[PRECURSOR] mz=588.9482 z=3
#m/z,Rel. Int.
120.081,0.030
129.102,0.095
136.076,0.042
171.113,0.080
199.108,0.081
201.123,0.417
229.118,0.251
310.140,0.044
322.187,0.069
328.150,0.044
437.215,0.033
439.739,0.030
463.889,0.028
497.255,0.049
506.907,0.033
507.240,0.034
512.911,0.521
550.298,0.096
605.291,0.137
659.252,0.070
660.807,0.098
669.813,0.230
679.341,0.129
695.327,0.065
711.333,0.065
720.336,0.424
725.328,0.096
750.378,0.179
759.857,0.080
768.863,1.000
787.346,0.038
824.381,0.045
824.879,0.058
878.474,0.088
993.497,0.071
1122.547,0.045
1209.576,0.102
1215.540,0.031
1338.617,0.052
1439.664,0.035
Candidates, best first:
- VEPTESEDKAELDRF (99%)
PTMs: none
Calculated monoisotopic mass: 1763.8214 Da
Explained intensity: 92%
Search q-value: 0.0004
Source protein: Glycine dehydrogenase (decarboxylating), mitochondrial (GLDC, P23378)
Protein positions: 905-919
Observed mass: 1763.823 Da
Residues the ladder does not order: V1-E2, R14-F15
Ions assigned: 120.081: imm. F; 171.113: internal PT-CO; 199.108: internal PT; 201.123: a2; 229.118: b2; 310.140: internal EPT-H2O; 322.187: y2; 328.150: internal EPT; 437.215: y3; 439.739: y7++; 497.255: y8++; 512.911: y13+++; 550.298: y4; 605.291: y10++; 659.252: internal PTESED; 660.807: y11-H2O++; 669.813: y11++; 679.341: y5; 711.333: y12-H2O++; 720.336: y12++; 750.378: y6; 759.857: y13-H2O++; 768.863: y13++; 824.381: y14-H2O++; 824.879: y14-NH3++; 878.474: y7; 993.497: y8; 1122.547: y9; 1209.576: y10; 1215.540: b11; 1338.617: y11; 1439.664: y12

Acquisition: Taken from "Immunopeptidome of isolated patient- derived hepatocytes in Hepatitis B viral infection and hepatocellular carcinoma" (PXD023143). Sample species: Homo sapiens. Sample details: extract: HLA-I bound peptides (immunoprecipitation). Measurement was carried out with no protease digestion. Spectra were acquired by HCD fragmentation; the instrument was Orbitrap Fusion Lumos.